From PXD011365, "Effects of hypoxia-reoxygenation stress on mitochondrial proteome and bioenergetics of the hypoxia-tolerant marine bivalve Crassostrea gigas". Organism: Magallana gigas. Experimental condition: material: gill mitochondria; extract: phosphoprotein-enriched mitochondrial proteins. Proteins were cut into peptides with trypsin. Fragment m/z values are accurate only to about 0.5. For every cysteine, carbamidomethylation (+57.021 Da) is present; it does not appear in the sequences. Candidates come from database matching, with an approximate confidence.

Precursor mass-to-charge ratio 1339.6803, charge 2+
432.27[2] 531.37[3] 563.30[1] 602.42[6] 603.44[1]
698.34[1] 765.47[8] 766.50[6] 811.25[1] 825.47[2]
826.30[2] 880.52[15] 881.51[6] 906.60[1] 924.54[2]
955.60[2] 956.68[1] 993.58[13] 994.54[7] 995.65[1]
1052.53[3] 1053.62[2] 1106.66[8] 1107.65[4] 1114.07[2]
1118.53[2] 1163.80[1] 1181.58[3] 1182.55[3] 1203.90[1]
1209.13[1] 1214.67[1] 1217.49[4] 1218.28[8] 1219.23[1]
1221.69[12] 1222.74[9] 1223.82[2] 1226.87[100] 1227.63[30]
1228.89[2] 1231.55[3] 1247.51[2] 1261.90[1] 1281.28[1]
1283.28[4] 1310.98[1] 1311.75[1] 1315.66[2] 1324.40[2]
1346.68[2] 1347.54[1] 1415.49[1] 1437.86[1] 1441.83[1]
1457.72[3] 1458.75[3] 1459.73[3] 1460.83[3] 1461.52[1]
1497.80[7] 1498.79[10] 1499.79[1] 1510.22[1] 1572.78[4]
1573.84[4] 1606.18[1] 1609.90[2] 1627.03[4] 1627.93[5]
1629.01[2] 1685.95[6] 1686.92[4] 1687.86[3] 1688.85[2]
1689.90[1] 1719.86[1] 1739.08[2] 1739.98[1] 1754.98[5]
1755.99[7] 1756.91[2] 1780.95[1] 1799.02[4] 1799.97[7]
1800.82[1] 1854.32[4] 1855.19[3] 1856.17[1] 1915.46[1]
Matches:
1. ILPEGEGEVQEYIDIIDYAVGLSR | very strong
Mods: none
Stretches of unproven order: P3-V9, Y12-I13, G21-R24
Peak identities: 432.27 -> y4 | 531.37 -> y5 +V | 602.42 -> y6 +A | 765.47 -> y7 +Y | 880.52 -> y8 +D | 993.58 -> y9 +I | 1106.66 -> y10 +I | 1221.69 -> y11 +D | 1497.80 -> y13 +YI | 1627.03 -> y14 +E | 1754.98 -> y15 +Q | 1226.87 -> y22++ | 1283.28 -> y23++ +L | 924.54 -> b9 | 1052.53 -> b10 +Q | 1181.58 -> b11 +E | 1457.72 -> b13 +YI | 1572.78 -> b14 +D | 1685.95 -> b15 +I | 1799.02 -> b16 +I | 603.44 -> y6 iso1 | 881.51 -> y8 iso1 | 994.54 -> y9 iso1 | 1053.62 -> b10 iso1 | 1107.65 -> y10 iso1 | 1222.74 -> y11 iso1 | 1458.75 -> b13 iso1 | 1573.84 -> b14 iso1 | 1627.93 -> y14 iso1 | 1686.92 -> b15 iso1 | 1755.99 -> y15 iso1